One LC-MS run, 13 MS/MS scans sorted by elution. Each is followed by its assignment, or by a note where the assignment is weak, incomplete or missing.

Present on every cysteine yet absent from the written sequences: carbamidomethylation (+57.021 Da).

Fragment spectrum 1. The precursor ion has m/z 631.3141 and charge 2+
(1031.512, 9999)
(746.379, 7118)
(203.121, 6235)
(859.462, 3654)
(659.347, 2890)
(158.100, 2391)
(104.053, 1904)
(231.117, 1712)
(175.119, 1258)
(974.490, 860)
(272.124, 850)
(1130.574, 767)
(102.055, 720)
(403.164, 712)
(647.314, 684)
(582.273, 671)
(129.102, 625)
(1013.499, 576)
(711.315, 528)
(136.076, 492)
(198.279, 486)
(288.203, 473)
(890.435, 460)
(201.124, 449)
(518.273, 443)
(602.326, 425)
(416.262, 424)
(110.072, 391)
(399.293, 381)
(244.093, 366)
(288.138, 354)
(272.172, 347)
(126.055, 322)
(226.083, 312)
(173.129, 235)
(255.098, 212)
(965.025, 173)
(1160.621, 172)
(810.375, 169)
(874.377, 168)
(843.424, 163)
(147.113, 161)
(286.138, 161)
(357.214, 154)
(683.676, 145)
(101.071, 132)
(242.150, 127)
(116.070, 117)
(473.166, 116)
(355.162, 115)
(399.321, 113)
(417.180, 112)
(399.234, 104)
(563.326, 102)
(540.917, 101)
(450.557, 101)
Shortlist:
1. MVGDLSGGELQR: almost certain
Modifications: none | Molecular formula: C51H88N16O19S | Calculated mass: 1260.6132 Da | Precursor error: +0.3 ppm | Precursor neutral mass: 1260.614 Da | Order not fixed by the main ion series: G8-E9, L10-Q11
Fragment matches: {"101.071": "Imm-Q", "102.055": "Imm-E", "104.053": "Imm-M", "173.129": "int LS-CO", "175.119": "y(1)", "201.124": "int LS", "203.121": "a(2)", "226.083": "int GGE-H2O", "231.117": "b(2)", "242.150": "int LQ", "244.093": "int GGE", "272.124": "int VGD", "286.138": "int GDL", "288.138": "b(3)", "399.234": "y(3)-NH3", "403.164": "b(4)", "416.262": "y(3)", "602.326": "y(5)", "659.347": "y(6)", "746.379": "y(7)", "859.462": "y(8)", "974.490": "y(9)", "1013.499": "y(10)-H2O", "1031.512": "y(10)", "1130.574": "y(11)"}

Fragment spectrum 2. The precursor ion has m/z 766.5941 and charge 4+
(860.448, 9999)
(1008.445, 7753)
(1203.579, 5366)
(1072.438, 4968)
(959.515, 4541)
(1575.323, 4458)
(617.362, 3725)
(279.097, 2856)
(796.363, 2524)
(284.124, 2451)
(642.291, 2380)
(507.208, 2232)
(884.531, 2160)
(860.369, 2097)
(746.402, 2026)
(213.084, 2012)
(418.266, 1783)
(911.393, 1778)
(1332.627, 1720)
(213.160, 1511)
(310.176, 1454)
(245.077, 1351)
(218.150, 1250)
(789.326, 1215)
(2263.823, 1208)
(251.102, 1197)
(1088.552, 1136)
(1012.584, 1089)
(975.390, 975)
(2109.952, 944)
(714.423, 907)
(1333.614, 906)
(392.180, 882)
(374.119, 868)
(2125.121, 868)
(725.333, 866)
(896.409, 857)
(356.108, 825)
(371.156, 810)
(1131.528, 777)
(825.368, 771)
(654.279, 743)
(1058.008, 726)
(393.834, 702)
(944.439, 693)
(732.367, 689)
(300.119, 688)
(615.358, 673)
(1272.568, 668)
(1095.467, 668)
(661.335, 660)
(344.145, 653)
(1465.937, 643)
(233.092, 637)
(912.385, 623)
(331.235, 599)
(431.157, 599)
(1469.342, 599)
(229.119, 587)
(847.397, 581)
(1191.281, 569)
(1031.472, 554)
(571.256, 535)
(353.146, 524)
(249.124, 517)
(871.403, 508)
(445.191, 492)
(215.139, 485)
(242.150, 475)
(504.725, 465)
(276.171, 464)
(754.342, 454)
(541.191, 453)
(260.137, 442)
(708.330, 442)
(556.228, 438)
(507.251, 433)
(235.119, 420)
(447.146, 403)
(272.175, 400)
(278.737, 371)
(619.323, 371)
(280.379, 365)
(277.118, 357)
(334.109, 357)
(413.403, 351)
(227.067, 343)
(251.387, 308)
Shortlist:
1. YDLDFKNPHSAESTWLSPDAM[Oxidation]ANM[Oxidation]YK: almost certain
Modifications: oxidation on M21 and oxidation on M24 | Molecular formula: C135H195N33O45S2 | Calculated mass: 3062.3426 Da | Precursor error: +1.5 ppm | Precursor neutral mass: 3062.347 Da | Order not fixed by the main ion series: Y1-D2, K6-N7, P8-W15, L16-S17, N23-M24, Y25-K26
Fragment matches: {"251.102": "a(2)", "279.097": "b(2)", "284.124": "int PDA", "300.119": "int SPD", "310.176": "y(2)", "334.109": "int DAM[Oxidation]", "344.145": "int DLD", "371.156": "int SPDA", "392.180": "b(3)", "431.157": "int PDAM[Oxidation]", "507.208": "b(4)", "571.256": "y(4)", "642.291": "y(5)", "654.279": "b(5)", "725.333": "y(6)-CH4SO", "789.326": "y(6)", "796.363": "y(7)-CH4SO", "860.369": "y(7)", "896.409": "b(7)", "911.393": "y(8)-CH4SO", "944.439": "b(16)-NH3++", "975.390": "y(8)", "1008.445": "y(9)-CH4SO", "1072.438": "y(9)", "1272.568": "y(11)"}

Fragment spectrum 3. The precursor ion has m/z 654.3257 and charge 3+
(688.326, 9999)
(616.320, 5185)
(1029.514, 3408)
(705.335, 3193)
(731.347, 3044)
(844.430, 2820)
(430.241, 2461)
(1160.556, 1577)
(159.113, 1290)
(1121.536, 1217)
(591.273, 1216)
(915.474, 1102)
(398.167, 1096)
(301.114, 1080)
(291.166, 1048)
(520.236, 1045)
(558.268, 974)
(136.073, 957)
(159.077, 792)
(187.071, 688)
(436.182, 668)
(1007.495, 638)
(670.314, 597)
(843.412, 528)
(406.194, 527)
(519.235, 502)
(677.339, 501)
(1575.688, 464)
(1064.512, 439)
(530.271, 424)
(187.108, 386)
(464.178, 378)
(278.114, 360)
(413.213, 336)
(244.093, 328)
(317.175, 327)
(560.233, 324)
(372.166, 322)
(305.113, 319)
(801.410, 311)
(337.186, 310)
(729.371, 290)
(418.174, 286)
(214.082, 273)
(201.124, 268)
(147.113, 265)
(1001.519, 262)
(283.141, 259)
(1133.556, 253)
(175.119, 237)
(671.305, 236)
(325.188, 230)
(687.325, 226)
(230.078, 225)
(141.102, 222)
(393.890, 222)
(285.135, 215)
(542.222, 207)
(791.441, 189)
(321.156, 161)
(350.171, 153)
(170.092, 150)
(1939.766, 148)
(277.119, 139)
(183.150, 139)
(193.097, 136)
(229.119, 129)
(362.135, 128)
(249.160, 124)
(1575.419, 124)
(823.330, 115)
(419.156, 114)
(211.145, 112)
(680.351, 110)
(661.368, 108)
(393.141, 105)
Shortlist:
1. SVYAHFPINMIPANDGSK: almost certain
Modifications: none | Molecular formula: C88H133N23O26S | Calculated mass: 1959.9513 Da | Precursor error: +2.0 ppm | Precursor neutral mass: 1959.955 Da | Order not fixed by the main ion series: S1-V2, A4-H5, P7-I8, G16-S17
Fragment matches: {"147.113": "y(1)", "159.113": "a(2)", "183.150": "int PI-CO", "187.108": "b(2)", "211.145": "int PI", "230.078": "int ND", "283.141": "int PAN", "285.135": "int HF", "291.166": "y(3)", "325.188": "int PIN", "350.171": "b(3)", "372.166": "int YAH", "398.167": "int PAND", "406.194": "y(4)", "519.235": "int YAHF", "520.236": "y(5)", "530.271": "a(5)", "542.222": "int PANDGS", "558.268": "b(5)", "591.273": "y(6)", "670.314": "y(7)-H2O", "671.305": "y(7)-NH3", "677.339": "b(12)-NH3++", "687.325": "b(6)-H2O", "688.326": "y(7)", "705.335": "b(6)", "801.410": "y(8)", "915.474": "b(8)", "1001.519": "a(9)", "1029.514": "b(9)", "1160.556": "b(10)"}
Probably co-isolated: DAGGYIDWPTGR, 2+, precursor 654.30. Ions: y(1) 175.119, b(2) 187.071, b(3) 244.093, b(4) 301.114, y(4) 430.241, b(5) 464.178, y(5) 616.320, y(6) 731.347, y(7) 844.430, y(8) 1007.495, y(9) 1064.512, y(10) 1121.536

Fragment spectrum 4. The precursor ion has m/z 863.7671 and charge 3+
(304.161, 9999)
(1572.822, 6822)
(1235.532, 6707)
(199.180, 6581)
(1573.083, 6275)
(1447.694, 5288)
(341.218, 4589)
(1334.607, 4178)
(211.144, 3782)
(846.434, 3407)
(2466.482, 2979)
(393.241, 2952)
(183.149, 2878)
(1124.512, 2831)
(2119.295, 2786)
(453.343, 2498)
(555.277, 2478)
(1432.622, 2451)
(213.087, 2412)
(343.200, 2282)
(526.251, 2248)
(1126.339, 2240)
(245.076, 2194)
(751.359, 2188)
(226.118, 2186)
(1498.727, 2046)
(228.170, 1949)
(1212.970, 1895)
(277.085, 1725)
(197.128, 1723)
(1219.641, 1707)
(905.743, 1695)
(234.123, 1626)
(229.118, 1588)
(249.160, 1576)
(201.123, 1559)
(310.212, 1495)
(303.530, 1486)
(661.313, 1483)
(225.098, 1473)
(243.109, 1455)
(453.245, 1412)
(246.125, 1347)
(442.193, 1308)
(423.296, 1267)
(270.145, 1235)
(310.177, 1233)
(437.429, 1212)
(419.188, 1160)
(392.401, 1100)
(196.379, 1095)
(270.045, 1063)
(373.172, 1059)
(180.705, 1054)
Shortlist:
1. VKDVDEFPLVLVGNKCDLEDER: highly likely
Modifications: only the fixed ones | Molecular formula: C112H181N29O39S | Calculated mass: 2588.2792 Da | Precursor error: +0.1 ppm | Precursor neutral mass: 2588.279 Da | Order not fixed by the main ion series: V1-K2, V4-V10, G13-D17, L18-E19, E21-R22
Fragment matches: {"211.144": "b(2)-NH3", "228.170": "b(2)", "270.145": "b(5)-H2O++", "304.161": "y(2)", "310.212": "int PLV", "343.200": "b(3)", "419.188": "y(3)", "423.296": "int PLVL", "661.313": "y(5)", "1235.532": "y(10)", "1334.607": "y(11)", "1447.694": "y(12)"}

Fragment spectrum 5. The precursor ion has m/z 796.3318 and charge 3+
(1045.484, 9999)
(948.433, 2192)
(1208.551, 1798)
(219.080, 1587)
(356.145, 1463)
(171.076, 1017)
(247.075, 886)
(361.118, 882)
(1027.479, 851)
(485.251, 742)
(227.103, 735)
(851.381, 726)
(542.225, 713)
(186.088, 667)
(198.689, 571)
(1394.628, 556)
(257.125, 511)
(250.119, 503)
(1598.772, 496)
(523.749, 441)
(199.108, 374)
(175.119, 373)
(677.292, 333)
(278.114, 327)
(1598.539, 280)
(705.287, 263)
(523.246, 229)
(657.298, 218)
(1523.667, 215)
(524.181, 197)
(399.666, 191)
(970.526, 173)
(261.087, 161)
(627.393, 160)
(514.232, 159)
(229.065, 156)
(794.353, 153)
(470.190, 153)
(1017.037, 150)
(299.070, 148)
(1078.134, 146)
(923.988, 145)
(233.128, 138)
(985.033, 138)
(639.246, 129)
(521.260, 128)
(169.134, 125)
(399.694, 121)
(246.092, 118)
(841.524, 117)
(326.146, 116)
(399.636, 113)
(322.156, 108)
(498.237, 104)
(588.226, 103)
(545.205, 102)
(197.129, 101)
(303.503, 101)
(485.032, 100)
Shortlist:
1. DMNYNPEEWYPPGHGDFYR: almost certain
Modifications: none | Molecular formula: C109H139N27O33S | Calculated mass: 2385.9749 Da | Precursor error: -0.6 ppm | Precursor neutral mass: 2385.974 Da | Order not fixed by the main ion series: D1-M2, N5-E7, G15-D16, F17-Y18
Fragment matches: {"175.119": "y(1)", "199.108": "int PE-CO", "219.080": "a(2)", "227.103": "int PE", "229.065": "b(2)-H2O", "246.092": "int MN", "247.075": "b(2)", "250.119": "int NY-CO", "278.114": "int NY", "356.145": "int PEE", "361.118": "b(3)", "470.190": "int NPEE", "485.251": "y(3)", "523.246": "y(9)++", "524.181": "b(4)", "542.225": "int PEEW", "657.298": "y(5)", "705.287": "int PEEWY", "794.353": "y(6)", "851.381": "y(7)", "948.433": "y(8)", "1027.479": "y(9)-H2O", "1045.484": "y(9)", "1208.551": "y(10)", "1394.628": "y(11)", "1523.667": "y(12)"}

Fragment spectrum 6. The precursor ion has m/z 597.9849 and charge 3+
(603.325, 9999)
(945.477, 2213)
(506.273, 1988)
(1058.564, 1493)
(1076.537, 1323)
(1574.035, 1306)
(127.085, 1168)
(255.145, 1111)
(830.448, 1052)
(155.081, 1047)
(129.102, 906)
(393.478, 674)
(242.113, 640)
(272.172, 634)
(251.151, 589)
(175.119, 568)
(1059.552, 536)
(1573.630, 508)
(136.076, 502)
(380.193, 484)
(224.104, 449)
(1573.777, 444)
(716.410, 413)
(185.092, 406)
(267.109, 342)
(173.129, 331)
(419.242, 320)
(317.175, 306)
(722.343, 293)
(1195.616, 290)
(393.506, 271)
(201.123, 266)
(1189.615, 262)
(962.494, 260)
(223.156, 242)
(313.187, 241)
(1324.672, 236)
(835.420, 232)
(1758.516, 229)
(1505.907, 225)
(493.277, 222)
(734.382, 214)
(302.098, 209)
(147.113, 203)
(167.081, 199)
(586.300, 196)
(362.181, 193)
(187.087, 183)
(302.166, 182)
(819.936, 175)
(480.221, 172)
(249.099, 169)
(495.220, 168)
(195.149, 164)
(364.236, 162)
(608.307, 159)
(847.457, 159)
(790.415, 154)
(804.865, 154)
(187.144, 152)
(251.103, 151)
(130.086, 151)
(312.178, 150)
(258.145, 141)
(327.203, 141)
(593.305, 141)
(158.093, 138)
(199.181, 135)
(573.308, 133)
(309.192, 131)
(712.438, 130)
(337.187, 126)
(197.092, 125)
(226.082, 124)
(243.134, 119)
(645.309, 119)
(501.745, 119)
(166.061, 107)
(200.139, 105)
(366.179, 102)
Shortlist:
1. GPSLLEHLDNLPSFPR: almost certain
Modifications: none | Molecular formula: C81H126N22O24 | Calculated mass: 1790.9315 Da | Precursor error: +0.7 ppm | Precursor neutral mass: 1790.933 Da | Order not fixed by the main ion series: G1-P2
Fragment matches: {"127.085": "a(2)", "155.081": "b(2)", "158.093": "y(1)-NH3", "167.081": "int PS-H2O", "173.129": "int SL-CO", "175.119": "y(1)", "185.092": "int PS", "201.123": "int SL", "223.156": "int HL-CO", "224.104": "b(3)-H2O", "242.113": "b(3)", "243.134": "int LE", "249.099": "int EH-H2O", "251.151": "int HL", "255.145": "y(2)-NH3", "267.109": "int EH", "272.172": "y(2)", "302.166": "y(5)++", "337.187": "b(4)-H2O", "362.181": "int LEH-H2O", "366.179": "int HLD", "380.193": "int LEH", "419.242": "y(3)", "480.221": "int HLDN", "493.277": "int LLEH", "495.220": "int EHLD", "506.273": "y(4)", "586.300": "y(5)-NH3", "603.325": "y(5)", "716.410": "y(6)", "734.382": "b(7)", "830.448": "y(7)", "945.477": "y(8)", "962.494": "b(9)", "1058.564": "y(9)", "1076.537": "b(10)", "1189.615": "b(11)", "1195.616": "y(10)", "1324.672": "y(11)"}

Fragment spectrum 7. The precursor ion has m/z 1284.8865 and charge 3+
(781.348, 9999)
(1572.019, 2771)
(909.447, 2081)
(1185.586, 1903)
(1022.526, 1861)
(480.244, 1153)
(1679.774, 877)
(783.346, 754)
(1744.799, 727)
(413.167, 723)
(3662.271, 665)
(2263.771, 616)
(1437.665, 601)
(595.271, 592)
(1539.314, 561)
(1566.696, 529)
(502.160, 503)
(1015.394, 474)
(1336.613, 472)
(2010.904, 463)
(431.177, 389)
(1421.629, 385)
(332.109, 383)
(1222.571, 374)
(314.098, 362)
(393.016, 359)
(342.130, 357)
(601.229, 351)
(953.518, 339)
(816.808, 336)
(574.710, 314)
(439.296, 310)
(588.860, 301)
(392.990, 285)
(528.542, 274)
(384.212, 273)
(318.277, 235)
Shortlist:
1. VPEDCPMWNFDGSSTGQAEGSNSDVYLKPCAMFR: about even
Precursor neutral mass: 3851.638 Da
Fragment matches: {"342.130": "int PED", "502.160": "int PEDC", "601.229": "b(5)", "781.348": "y(6)", "909.447": "y(7)", "1015.394": "b(8)", "1022.526": "y(8)", "1185.586": "y(9)", "1744.799": "y(15)"}

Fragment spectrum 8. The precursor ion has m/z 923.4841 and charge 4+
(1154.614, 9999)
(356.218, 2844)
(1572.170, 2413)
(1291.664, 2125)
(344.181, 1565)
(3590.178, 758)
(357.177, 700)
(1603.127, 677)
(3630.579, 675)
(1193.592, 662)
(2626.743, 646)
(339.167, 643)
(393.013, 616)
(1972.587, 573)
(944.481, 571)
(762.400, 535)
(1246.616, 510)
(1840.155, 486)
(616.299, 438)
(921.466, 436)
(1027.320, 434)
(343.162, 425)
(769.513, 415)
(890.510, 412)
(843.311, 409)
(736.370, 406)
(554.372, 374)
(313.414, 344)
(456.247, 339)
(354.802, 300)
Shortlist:
1. IIEINLDTLEPHVNGPFTPDLAHPISQLSSHASK: about even
Precursor neutral mass: 3689.907 Da
Fragment matches: {"344.181": "int TLE", "356.218": "b(3)", "616.299": "y(6)", "944.481": "y(9)", "1154.614": "b(10)", "1291.664": "y(12)"}

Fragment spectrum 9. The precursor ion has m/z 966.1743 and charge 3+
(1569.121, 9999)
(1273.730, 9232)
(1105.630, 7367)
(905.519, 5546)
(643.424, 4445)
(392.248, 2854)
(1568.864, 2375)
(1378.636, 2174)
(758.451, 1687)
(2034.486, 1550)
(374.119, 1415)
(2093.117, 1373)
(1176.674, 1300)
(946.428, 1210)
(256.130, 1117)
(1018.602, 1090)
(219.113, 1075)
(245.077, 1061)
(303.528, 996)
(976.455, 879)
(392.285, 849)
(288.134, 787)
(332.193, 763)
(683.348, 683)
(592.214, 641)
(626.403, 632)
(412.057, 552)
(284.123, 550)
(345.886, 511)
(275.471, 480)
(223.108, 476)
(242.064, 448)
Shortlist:
1. FASYLEQHYGVTINPASLFDIQVKR: highly likely
Modifications: none | Molecular formula: C134H202N34O38 | Calculated mass: 2895.4919 Da | Precursor error: +3.2 ppm | Precursor neutral mass: 2895.501 Da | Order not fixed by the main ion series: F1-A2, S3-H8, Y9-N14, I21-R25
Fragment matches: {"219.113": "b(2)", "256.130": "int PAS", "288.134": "b(3)-H2O", "626.403": "y(5)-NH3", "643.424": "y(5)", "758.451": "y(6)", "905.519": "y(7)", "976.455": "b(8)", "1018.602": "y(8)", "1105.630": "y(9)", "1176.674": "y(10)", "1273.730": "y(11)", "1378.636": "b(12)-H2O"}

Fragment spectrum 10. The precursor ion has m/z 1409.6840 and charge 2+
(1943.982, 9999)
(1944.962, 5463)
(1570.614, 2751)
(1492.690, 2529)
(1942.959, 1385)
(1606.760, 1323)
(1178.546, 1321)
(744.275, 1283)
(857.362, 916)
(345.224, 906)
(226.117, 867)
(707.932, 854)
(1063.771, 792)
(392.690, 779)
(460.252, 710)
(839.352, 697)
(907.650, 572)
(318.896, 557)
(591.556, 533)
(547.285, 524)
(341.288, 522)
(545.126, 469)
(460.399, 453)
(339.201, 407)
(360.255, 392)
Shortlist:
1. EGTDSSQGIPQIISNITACEAVSDAVR: about even
Precursor neutral mass: 2817.353 Da
Fragment matches: {"226.117": "int PQ", "339.201": "int IPQ", "345.224": "y(3)", "460.252": "y(4)", "547.285": "y(5)", "744.275": "b(8)-H2O", "857.362": "b(9)-H2O", "1178.546": "y(11)", "1492.690": "y(14)", "1943.982": "y(18)"}

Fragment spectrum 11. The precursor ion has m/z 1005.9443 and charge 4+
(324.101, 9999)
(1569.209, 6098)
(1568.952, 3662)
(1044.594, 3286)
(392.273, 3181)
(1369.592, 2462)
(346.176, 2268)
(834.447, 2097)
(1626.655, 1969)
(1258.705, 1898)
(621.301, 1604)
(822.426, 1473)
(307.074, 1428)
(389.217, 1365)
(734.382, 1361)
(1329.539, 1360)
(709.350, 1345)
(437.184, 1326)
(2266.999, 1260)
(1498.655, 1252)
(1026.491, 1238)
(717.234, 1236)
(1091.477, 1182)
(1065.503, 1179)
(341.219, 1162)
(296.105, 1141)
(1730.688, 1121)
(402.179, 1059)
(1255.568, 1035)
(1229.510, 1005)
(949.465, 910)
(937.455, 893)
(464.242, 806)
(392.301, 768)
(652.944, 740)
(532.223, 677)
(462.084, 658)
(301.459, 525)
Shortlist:
1. YCLQFLEDYDTIHFFGDKTEEGGNDYEIFSDPR: highly likely
Modifications: only the fixed ones | Molecular formula: C181H250N42O61S | Calculated mass: 4019.7472 Da | Precursor error: +0.2 ppm | Precursor neutral mass: 4019.748 Da | Order not fixed by the main ion series: Y1-C2, Q4-E20, N24-D25, Y26-E27, F29-R33
Fragment matches: {"296.105": "a(2)", "324.101": "b(2)", "389.217": "int LQF", "402.179": "int CLQ", "437.184": "b(3)", "621.301": "y(5)", "734.382": "y(6)", "1026.491": "y(8)", "1255.568": "y(10)", "1329.539": "b(10)-H2O", "1369.592": "y(12)", "1498.655": "y(13)"}

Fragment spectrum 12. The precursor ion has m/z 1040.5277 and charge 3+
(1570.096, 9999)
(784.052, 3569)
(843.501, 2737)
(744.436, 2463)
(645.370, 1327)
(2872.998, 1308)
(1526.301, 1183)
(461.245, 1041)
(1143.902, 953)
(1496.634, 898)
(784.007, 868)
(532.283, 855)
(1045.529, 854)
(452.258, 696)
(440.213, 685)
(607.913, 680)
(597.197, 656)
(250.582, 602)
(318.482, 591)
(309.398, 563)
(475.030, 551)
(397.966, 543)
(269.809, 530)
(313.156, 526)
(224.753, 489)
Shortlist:
1. ENTLNQLLVEMDGFTTQENVVVLAATNR: about even
Precursor neutral mass: 3118.561 Da
Fragment matches: {"440.213": "b(4)-H2O", "461.245": "y(4)", "532.283": "y(5)", "645.370": "y(6)", "744.436": "y(7)", "843.501": "y(8)"}

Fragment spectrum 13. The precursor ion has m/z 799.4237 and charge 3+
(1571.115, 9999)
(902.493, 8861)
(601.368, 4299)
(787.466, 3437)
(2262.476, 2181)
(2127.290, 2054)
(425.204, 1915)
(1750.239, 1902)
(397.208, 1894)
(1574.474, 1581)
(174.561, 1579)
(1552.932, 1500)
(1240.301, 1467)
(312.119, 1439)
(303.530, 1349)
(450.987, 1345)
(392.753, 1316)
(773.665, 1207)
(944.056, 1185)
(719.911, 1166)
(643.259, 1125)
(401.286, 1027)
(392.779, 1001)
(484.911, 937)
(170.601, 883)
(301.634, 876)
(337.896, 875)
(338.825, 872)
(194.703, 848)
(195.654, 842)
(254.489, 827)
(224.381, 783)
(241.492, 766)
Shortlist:
1. [Gln->pyro-Glu]-QEALLEIKDVGDSLDSVEALIR: highly likely
Modifications: cyclisation to pyroglutamate on the N-terminus | Molecular formula: C104H174N26O38 | Calculated mass: 2395.2482 Da | Precursor error: +0.4 ppm | Precursor neutral mass: 2395.249 Da | Order not fixed by the main ion series: Q1-A3, L5-L14, S16-V17, E18-A19, L20-R22
Fragment matches: {"312.119": "b(3)", "397.208": "a(4)", "401.286": "y(3)", "425.204": "b(4)", "601.368": "y(5)", "787.466": "y(7)", "902.493": "y(8)"}

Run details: Origin (species): Schistosoma mansoni. Conditions of this sample: material: esophageal fragment; time: adult, 45 days after mouse infection. Proteolysis was carried out with trypsin.